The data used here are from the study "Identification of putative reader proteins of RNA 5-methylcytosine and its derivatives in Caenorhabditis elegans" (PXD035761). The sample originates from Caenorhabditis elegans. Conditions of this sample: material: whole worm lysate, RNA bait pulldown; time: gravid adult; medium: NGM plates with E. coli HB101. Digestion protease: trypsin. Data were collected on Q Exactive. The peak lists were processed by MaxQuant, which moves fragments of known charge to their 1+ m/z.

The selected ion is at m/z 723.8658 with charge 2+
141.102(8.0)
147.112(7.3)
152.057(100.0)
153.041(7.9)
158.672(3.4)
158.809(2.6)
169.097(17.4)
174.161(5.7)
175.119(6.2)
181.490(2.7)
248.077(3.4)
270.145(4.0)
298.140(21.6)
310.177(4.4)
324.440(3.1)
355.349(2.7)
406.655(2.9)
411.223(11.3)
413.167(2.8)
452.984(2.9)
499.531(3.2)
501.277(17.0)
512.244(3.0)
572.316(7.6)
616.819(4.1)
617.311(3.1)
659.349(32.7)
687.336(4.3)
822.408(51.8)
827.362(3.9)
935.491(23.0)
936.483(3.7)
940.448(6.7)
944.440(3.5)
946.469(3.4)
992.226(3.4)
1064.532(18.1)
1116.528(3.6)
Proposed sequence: VDPAELYSAPTQR (prob. 99%)
Modifications: none | Chemical formula: C63H99N17O22 | Calculated mass: 1445.7151 Da | Precursor mass error: +1.4 ppm | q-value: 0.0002 | Protein: DNA topoisomerase (top-3b, H1UBJ9) | Position in protein: 77-89 | Protein's organism: Caenorhabditis elegans | Neutral mass: 1445.717 Da | Order taken from the database: V1-D2, P3-A4, P10-Q12
Ions assigned:
141.10  internal PA-CO
169.10  internal PA
175.12  y1
270.15  internal APT
298.14  internal PAE
411.22  internal PAEL
413.17  internal DPAE
501.28  y4
512.24  b5
572.32  y5
616.82  y11^2
659.35  y6
822.41  y7
935.49  y8
946.47  b9
1064.53  y9